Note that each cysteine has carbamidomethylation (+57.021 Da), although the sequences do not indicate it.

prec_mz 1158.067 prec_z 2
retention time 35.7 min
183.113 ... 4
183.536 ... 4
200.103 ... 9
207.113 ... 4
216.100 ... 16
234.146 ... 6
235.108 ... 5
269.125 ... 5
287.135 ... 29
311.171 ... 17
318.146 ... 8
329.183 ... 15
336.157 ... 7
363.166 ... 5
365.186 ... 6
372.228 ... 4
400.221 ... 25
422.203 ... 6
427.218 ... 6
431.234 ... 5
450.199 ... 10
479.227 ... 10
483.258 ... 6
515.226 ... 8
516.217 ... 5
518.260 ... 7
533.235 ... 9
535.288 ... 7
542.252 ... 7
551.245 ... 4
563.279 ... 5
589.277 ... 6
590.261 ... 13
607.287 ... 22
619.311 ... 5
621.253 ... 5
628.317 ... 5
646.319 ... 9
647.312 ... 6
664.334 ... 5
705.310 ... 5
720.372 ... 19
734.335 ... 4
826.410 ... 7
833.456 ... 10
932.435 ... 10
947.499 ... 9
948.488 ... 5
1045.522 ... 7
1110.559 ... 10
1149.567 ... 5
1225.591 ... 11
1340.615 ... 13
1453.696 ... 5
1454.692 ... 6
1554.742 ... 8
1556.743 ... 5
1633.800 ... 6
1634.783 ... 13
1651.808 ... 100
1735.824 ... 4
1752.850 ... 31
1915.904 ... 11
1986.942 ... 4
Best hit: ISQAYTPTLDDYNLIQNMSK
Conf.: very high
Elemental formula: C101H159N25O35S; Monoisotopic mass: 2314.1151 Da; Matched intensity: 83%; Backbone bonds with an ion: 16 of 19; Neutral mass: 2314.119 Da
Peaks accounted for:
b2-H2O+: 183.113
internal-QA: 200.103
internal-AY-CO: 207.113
internal-SQ: 216.100
y2+: 234.146
internal-AY: 235.108
internal-SQA-H2O: 269.125
internal-SQA: 287.135
b3-H2O+: 311.171
internal-AYT-H2O: 318.146
b3+: 329.183
internal-AYT: 336.157
internal-QAY: 363.166
y3+: 365.186
b4+: 400.221
internal-PTLD: 427.218
internal-SQAY: 450.199
y4+: 479.227
a5+: 535.288
b5+: 563.279
y5-H2O+: 589.277
y5-NH3+: 590.261
y5+: 607.287
b6-H2O+: 646.319
b6-NH3+: 647.312
b6+: 664.334
internal-PTLDDY: 705.310
y6+: 720.372
y14++: 826.410
y7+: 833.456
y8+: 947.499
y9+: 1110.559
p-NH3++: 1149.567
y10+: 1225.591
y11+: 1340.615
y12+: 1453.696
y12+ M+1: 1454.692
y13+: 1554.742
y14-H2O+: 1633.800
y14-NH3+: 1634.783
y14+: 1651.808
y15-NH3+: 1735.824
y15+: 1752.850
y16+: 1915.904
y17+: 1986.942

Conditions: The sample: organism: Plasmodium falciparum; strain: NF54; extract: streptavidin pull-down of biotinylated proteins; method: nanoLC-MS/MS Orbitrap Exploris 480 DDA positive mode. For digestion, trypsin was used. Tandem mass spectra were obtained by HCD.